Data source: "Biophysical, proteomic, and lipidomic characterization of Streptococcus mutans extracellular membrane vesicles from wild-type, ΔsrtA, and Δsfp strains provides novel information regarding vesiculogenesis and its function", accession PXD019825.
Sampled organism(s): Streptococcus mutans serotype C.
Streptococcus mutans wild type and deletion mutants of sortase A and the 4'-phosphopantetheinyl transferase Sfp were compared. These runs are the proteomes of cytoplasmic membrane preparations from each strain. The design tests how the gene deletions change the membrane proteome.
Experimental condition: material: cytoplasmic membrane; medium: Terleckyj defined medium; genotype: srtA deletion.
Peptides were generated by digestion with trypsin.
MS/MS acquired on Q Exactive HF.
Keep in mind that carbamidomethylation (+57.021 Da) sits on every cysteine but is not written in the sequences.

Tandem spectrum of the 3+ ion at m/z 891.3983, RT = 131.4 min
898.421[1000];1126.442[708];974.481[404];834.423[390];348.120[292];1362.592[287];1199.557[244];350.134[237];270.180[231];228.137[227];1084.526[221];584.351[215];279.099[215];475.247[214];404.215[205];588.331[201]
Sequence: YGEEPNM[+15.9949]FAALAYDSVYM[+15.9949]IADAAK
Match confidence: probable
Mods: oxidation on M7 and oxidation on M18; Intensity explained: 63%; Backbone bonds with an ion: 9 of 23; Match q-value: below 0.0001; Taxon: Streptococcus mutans; Neutral mass: 2671.173 Da; Order not fixed by the main ion series: Y1-E3, E4-A10, L11-A12, S15-V16, Y17-M18, D21-K24
Assignments:
404.215,y4
475.247,y5
588.331,y6
898.421,y8
1084.526,y10
1199.557,y11
1362.592,y12
350.134,b3
1126.442,b10